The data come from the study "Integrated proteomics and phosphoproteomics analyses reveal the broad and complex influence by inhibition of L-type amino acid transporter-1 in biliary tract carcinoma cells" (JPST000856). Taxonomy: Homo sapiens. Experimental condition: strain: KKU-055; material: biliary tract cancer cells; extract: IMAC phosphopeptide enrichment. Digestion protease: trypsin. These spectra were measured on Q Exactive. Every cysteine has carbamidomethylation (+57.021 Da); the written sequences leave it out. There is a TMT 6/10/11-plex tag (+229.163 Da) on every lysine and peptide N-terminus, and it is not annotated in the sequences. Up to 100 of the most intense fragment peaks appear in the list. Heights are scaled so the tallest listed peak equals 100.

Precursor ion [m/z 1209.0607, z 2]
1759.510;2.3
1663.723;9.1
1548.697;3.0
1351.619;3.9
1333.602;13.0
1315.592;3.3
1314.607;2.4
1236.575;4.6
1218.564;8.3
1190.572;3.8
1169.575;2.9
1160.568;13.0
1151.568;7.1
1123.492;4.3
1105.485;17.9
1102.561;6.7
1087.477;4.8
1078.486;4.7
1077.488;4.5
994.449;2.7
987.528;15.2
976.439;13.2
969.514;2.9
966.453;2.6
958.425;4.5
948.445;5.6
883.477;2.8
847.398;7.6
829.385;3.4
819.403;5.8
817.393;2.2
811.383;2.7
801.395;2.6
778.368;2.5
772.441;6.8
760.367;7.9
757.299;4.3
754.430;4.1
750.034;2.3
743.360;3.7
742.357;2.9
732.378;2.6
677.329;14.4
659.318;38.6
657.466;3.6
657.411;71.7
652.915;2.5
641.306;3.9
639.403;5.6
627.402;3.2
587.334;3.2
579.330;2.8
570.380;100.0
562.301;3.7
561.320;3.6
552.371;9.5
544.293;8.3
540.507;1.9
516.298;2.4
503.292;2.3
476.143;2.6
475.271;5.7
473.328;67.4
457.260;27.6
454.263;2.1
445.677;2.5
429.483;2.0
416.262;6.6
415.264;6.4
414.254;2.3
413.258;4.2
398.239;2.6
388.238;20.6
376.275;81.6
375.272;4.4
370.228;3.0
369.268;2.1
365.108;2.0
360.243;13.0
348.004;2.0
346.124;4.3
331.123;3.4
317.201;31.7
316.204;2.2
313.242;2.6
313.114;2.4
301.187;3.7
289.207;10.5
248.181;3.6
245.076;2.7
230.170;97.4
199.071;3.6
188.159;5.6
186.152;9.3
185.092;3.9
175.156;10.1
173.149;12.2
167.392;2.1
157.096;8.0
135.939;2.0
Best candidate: SASSDTSEELNS[Phospho]QDSPPK
Confidence: moderate
Alternatives: SASSDTS[Phospho]EELNSQDSPPK - very weak
Same sequence; the site is what is uncertain.
Taxon: Homo sapiens
Ion assignments, taking the likeliest candidate:
* 376.275 = y1 +K
* 473.328 = y2 +P
* 570.380 = y3 +P
* 657.411 = y4 +S
* 772.441 = y5 +D
* 317.201 = b1 +S
* 388.238 = b2 +A
* 475.271 = b3 +S
* 562.301 = b4 +S
* 677.329 = b5 +D
* 994.449 = b8 +TSE
* 1123.492 = b9 +E
* 1236.575 = b10 +L
* 552.371 = y3-H2O
* 639.403 = y4-H2O
* 754.430 = y5-H2O
* 883.477 = y6-NH3
* 969.514 = y7-H3PO4
* 966.453 = y16-H3PO4(2+)
* 370.228 = b2-H2O
* 457.260 = b3-H2O
* 544.293 = b4-H2O
* 659.318 = b5-H2O
* 760.367 = b6-H2O
* 847.398 = b7-H2O
* 976.439 = b8-H2O
* 1105.485 = b9-H2O
* 1218.564 = b10-H2O
* 1333.602 = b11-NH3
* 289.207 = a1
* 360.243 = a2
* 157.096 = internal-SP-CO
* 185.092 = internal-SP
* 313.114 = internal-QDS-H2O
* 331.123 = internal-QDS
* 346.124 = internal-SEE
* 230.170 = cleaved tag